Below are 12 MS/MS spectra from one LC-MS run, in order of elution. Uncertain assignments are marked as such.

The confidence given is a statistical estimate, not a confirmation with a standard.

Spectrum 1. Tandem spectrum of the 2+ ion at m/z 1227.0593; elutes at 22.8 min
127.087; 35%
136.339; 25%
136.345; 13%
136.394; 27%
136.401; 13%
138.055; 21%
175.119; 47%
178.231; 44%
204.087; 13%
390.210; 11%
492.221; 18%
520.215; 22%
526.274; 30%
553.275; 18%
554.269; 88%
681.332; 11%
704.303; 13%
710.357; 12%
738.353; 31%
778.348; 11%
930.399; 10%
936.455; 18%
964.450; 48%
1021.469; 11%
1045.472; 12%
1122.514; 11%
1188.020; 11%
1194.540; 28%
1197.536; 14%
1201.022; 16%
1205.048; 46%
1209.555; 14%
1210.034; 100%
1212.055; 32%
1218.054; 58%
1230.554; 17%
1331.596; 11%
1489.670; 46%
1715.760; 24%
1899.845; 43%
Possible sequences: {"(+57.02)-RPGGEPSPEGTTGQSYNQYSQR": "medium"}
Fragment annotation: 175.119 y1 | 390.210 y3 | 526.274 a5 | 553.275 y4 | 554.269 b5 | 681.332 y5 | 710.357 a7 | 738.353 b7 | 778.348 y6-NH3 | 936.455 a9 | 964.450 b9 | 1021.469 b10 | 1045.472 y8 | 1122.514 b11 | 1218.054 parent-H2O(2+) | 1230.554 y10 | 1331.596 y11 | 1489.670 y13 | 1715.760 y15 | 1899.845 y17

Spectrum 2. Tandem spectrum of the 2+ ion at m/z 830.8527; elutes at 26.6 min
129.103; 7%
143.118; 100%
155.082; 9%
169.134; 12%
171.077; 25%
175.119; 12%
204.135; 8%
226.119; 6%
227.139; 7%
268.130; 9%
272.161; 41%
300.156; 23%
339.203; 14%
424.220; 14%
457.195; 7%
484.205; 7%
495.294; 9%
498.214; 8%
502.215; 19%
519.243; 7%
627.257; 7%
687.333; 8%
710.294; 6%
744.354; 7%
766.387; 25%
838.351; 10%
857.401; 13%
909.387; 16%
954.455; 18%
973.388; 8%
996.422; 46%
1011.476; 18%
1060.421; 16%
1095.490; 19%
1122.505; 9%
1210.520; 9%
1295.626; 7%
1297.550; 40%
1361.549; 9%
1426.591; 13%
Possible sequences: {"(+57.02)-LESDVSAQM(+15.99)EYC(+57.02)R": "medium"}
Fragment annotation: 143.118 a1 | 175.119 y1 | 272.161 a2 | 300.156 b2 | 484.205 b4-H2O | 498.214 y3 | 502.215 b4 | 627.257 y4 | 710.294 y5-CH4SO | 838.351 y6-CH4SO | 909.387 y7-CH4SO | 973.388 y7 | 996.422 y8-CH4SO | 1060.421 y8 | 1095.490 y9-CH4SO | 1210.520 y10-CH4SO | 1297.550 y11-CH4SO | 1361.549 y11 | 1426.591 y12-CH4SO

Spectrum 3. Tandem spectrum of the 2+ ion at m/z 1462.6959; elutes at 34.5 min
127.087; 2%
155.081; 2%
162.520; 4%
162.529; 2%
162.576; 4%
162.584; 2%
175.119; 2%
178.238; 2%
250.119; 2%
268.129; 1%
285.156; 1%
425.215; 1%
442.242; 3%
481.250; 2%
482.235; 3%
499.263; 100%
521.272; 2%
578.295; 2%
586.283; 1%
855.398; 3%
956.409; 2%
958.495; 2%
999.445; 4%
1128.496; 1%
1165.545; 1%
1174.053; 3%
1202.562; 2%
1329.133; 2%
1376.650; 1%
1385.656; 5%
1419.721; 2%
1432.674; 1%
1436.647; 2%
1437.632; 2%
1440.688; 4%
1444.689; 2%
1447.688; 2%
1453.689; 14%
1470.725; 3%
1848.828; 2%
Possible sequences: {"GPP(+15.99)GPVGPP(+15.99)GLTGPAGEP(+15.99)GREGSP(+15.99)GADGPP(+15.99)GR": "very low"}
Fragment annotation: 127.087 a2 | 155.081 b2 | 175.119 y1 | 250.119 b3-H2O | 268.129 b3 | 425.215 y4-NH3 | 442.242 y4 | 482.235 y5-NH3 | 499.263 y5 | 521.272 b6 | 578.295 b7 | 855.398 y9 | 958.495 b11 | 999.445 y11 | 1128.496 y12 | 1165.545 y25-NH3(2+) | 1174.053 y25(2+) | 1202.562 y26(2+) | 1329.133 y29(2+) | 1376.650 y30-H2O(2+) | 1385.656 y30(2+) | 1436.647 y15-H2O | 1437.632 y15-NH3 | 1453.689 parent-H2O(2+) | 1470.725 b17 | 1848.828 y20-NH3

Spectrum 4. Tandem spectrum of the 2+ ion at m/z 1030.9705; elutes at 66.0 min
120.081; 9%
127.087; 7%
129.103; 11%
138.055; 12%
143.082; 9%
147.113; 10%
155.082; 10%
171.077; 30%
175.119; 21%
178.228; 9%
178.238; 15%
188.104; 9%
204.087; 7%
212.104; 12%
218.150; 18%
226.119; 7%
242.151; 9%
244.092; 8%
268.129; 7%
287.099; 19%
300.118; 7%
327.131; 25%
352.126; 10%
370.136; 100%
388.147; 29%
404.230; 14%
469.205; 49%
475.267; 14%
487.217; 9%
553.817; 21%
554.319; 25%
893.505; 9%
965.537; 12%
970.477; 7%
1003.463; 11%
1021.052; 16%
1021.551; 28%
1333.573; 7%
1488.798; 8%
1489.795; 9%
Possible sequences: {"(+43.01)-DQTVIQNTDGNNNEAWAK": "fairly high"}
Modified residues: carbamylation on the N-terminus | Calculated mass: 2059.9195 Da | Residues the ladder does not order: D1-Q2, I5-Q6, N7-D9, G10-E14
Fragment annotation: 129.103 y1-H2O | 147.113 y1 | 218.150 y2 | 242.151 int(IQ) | 244.092 int(NE) | 287.099 b2 | 370.136 b3-H2O | 388.147 b3 | 404.230 y3 | 469.205 b4-H2O | 475.267 y4 | 487.217 b4 | 1003.463 y9 | 1333.573 y12

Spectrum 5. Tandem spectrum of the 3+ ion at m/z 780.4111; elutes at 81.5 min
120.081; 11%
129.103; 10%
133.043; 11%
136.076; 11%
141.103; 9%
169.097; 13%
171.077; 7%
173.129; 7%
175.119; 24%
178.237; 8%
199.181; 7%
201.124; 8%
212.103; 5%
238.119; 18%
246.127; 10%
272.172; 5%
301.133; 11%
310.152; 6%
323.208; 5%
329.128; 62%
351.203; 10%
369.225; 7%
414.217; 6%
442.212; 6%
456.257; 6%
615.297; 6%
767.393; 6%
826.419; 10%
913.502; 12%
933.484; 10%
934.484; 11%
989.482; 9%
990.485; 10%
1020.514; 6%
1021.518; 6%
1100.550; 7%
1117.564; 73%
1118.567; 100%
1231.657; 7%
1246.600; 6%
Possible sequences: {"DTLTSRPAQGVVTTLEN(+0.98)VSPPR": "very low", "DTLTSRPAQ(+0.98)GVVTTLENVSPPR": "very low"}
These differ only in where the modification sits.
Fragment annotation under the best match: 175.119 y1 | 272.172 y2 | 369.225 y3 | 456.257 y4 | 933.484 b18-H2O(2+)

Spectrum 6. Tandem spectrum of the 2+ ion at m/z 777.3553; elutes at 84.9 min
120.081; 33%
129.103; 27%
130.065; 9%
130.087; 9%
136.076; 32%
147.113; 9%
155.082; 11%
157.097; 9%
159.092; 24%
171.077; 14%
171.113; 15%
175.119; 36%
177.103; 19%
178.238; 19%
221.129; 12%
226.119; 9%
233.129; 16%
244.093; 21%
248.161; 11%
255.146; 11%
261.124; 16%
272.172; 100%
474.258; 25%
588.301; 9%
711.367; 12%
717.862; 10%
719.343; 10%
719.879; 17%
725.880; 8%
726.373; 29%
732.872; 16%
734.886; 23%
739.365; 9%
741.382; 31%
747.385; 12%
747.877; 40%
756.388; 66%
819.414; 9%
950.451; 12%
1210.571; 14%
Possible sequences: {"(+43.01)-AETPYMVMNPETK": "medium"}
Fragment annotation: 129.103 y1-H2O | 130.087 y1-NH3 | 136.076 imm(Y) | 147.113 y1 | 244.093 b2 | 248.161 y2 | 474.258 y4 | 588.301 y5 | 719.343 y6

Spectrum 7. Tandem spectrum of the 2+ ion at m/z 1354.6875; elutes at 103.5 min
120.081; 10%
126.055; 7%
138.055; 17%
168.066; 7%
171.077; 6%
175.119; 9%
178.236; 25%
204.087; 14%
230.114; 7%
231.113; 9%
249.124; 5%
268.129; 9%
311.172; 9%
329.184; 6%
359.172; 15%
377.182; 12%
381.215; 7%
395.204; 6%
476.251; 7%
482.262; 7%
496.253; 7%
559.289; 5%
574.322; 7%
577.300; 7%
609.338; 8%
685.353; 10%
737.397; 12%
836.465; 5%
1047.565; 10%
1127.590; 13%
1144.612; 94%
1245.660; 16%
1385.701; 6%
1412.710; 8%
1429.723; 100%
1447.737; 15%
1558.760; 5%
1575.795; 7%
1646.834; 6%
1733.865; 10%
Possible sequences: {"FTQVTPTSLSAQW(+15.99)TPPNVQLTGYR": "fairly high"}
Modified residues: oxidation on W13 | Calculated mass: 2707.3606 Da | Residues the ladder does not order: F1-T2, P6-L9, P16-N17, G22-Y23
Fragment annotation: 120.081 imm(F) | 175.119 y1 | 230.114 int(TQ) | 231.113 b2-H2O | 249.124 b2 | 311.172 int(PNV) | 329.184 int(TQV) | 359.172 b3-H2O | 377.182 b3 | 395.204 y3 | 476.251 b4 | 496.253 y4 | 559.289 b5-H2O | 577.300 b5 | 609.338 y5 | 737.397 y6 | 836.465 y7 | 1047.565 y9 | 1127.590 y10-NH3 | 1144.612 y10 | 1245.660 y11 | 1429.723 y12-H2O | 1447.737 y12 | 1558.760 y13-NH3 | 1575.795 y13 | 1646.834 y14 | 1733.865 y15

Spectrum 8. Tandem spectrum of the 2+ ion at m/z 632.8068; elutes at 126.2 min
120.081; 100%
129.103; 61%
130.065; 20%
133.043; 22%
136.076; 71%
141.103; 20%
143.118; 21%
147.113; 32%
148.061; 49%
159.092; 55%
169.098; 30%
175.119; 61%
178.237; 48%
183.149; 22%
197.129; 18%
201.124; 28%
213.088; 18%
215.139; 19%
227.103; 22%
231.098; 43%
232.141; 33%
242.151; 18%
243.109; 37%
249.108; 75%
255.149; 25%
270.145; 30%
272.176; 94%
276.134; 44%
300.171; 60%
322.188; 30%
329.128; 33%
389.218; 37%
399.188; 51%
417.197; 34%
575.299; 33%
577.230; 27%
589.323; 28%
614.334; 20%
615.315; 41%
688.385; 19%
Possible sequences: {"WIFQIC(+57.02)PATE": "high"}
Modified residues: carbamidomethylation on C6 | Calculated mass: 1263.5958 Da | Termini: one end was not made by the enzyme | Residues the ladder does not order: W1-I2, F3-Q4, P7-A8
Fragment annotation: 120.081 imm(F) | 133.043 imm(C(cam)) | 141.103 int(PA-CO) | 148.061 y1 | 159.092 imm(W) | 169.098 int(PA) | 231.098 y2-H2O | 242.151 int(QI) | 249.108 y2 | 270.145 int(PAT) | 272.176 a2 | 276.134 int(FQ) | 300.171 b2 | 329.128 int(C(+57.02)PA) | 389.218 int(IFQ) | 399.188 y4-H2O | 417.197 y4 | 575.299 b4 | 577.230 y5 | 688.385 b5

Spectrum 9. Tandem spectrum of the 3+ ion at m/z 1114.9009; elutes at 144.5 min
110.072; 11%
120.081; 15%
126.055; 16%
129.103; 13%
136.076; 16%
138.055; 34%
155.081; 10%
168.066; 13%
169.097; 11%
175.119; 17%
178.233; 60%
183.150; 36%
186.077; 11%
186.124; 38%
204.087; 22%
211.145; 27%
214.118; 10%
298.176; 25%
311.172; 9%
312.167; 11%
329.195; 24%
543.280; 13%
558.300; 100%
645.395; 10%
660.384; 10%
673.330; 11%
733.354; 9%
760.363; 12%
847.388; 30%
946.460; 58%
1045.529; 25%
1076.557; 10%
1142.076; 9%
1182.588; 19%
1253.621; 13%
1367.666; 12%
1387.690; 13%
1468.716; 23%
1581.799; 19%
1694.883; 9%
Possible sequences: {"NVPLSSGSGFIMSEAGLIITNAHVVSSN(+0.98)SAAPGR at M+1": "fairly high"}
Modified residues: deamidation on N28 | Calculated mass: 3340.6722 Da | Residues the ladder does not order: N1-V2, L4-F10, S13-L17, S29-A31, P32-G33
Fragment annotation: 110.072 imm(H) | 120.081 imm(F) | 155.081 int(PG) | 169.097 int(AP) | 175.119 y1 | 183.150 int(PL-CO) | 186.124 a2 | 211.145 int(PL) | 214.118 b2 | 298.176 int(PLS) | 311.172 b3 | 312.167 y3-NH3 | 329.195 y3 | 558.300 y6 | 673.330 y7 | 760.363 y8 | 847.388 y9 | 946.460 b10 | 1045.529 y11 | 1076.557 y22(2+) | 1142.076 y23(2+) | 1182.588 y12 | 1253.621 y13 | 1367.666 y14 | 1468.716 y15 | 1581.799 y16 | 1694.883 y17

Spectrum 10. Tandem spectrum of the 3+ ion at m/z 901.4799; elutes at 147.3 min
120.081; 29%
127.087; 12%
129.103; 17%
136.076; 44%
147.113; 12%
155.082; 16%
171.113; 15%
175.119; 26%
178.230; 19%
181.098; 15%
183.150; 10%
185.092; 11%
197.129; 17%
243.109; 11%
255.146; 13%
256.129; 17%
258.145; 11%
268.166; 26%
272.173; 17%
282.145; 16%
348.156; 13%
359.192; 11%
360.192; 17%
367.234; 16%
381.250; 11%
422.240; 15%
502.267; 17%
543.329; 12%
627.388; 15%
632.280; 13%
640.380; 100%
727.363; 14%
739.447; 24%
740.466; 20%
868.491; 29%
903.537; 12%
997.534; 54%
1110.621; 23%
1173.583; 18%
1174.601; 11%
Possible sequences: no peptide assigned

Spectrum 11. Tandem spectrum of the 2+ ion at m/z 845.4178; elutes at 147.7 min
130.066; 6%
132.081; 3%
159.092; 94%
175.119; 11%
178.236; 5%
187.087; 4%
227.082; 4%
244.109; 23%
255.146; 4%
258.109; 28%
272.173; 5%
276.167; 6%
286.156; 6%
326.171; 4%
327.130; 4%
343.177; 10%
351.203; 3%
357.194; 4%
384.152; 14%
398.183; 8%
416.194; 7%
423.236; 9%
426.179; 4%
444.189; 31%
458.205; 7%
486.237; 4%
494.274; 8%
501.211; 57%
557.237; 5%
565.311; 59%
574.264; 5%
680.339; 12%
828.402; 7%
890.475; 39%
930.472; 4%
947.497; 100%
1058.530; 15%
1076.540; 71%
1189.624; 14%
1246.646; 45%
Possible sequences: {"(+43.01)-DVWGIEGPIDAAFTR": "fairly high"}
Modified residues: carbamylation on the N-terminus | Calculated mass: 1688.8158 Da | Residues the ladder does not order: D1-V2, P8-I9
Fragment annotation: 159.092 imm(W) | 175.119 y1 | 244.109 int(WG) | 258.109 b2 | 276.167 y2 | 286.156 int(VW) | 326.171 int(PID) | 343.177 int(VWG) | 357.194 int(WGI) | 416.194 a3 | 423.236 y3 | 426.179 b3-H2O | 444.189 b3 | 486.237 int(WGIE) | 494.274 y4 | 501.211 b4 | 565.311 y5 | 680.339 y6 | 890.475 y8 | 930.472 y9-NH3 | 947.497 y9 | 1058.530 y10-H2O | 1076.540 y10 | 1189.624 y11 | 1246.646 y12

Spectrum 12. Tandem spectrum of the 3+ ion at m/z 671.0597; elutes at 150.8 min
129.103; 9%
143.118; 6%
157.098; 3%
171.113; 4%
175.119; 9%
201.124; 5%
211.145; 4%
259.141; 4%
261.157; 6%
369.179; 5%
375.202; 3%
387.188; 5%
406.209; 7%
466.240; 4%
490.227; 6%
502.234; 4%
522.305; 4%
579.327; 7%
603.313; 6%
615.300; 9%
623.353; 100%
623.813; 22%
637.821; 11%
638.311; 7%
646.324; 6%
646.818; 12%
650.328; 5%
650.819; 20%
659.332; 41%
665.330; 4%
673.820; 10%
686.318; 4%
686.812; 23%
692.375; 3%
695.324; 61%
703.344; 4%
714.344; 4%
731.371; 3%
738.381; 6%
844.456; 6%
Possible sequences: {"GLLSPLVNLFILQLN(+0.98)NNK": "medium", "GLLSPLVNLFILQLNN(+0.98)NK": "very low"}
These differ only in where the modification sits.
Fragment annotation under the best match: 129.103 y1-H2O | 143.118 a2 | 171.113 b2 | 261.157 y2 | 375.202 y3 | 490.227 y4 | 603.313 y5 | 714.344 y6-NH3 | 731.371 y6 | 844.456 y7

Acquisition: The biological source of the sample is Homo sapiens. The study examines newly synthesised proteins in human intervertebral disc tissue to compare young (scoliosis surgery) and aged degenerated discs. Nucleus pulposus and annulus fibrosus explants were cultured ex vivo with heavy arginine and lysine so that only newly made proteins carry the label. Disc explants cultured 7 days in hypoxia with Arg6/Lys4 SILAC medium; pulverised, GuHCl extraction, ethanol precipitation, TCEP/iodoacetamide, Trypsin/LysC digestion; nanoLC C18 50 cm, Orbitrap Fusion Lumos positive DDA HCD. Experimental condition: material: nucleus pulposus; treatment: ex vivo explant culture with heavy arginine and lysine in hypoxia (1% oxygen); time: 7 days; medium: arginine- and lysine-free alpha-MEM with 10% dialysed FBS, Arg6 and Lys4. Proteolysis: trypsin. The fragmentation method was HCD, and the measurements were made on Orbitrap Fusion Lumos.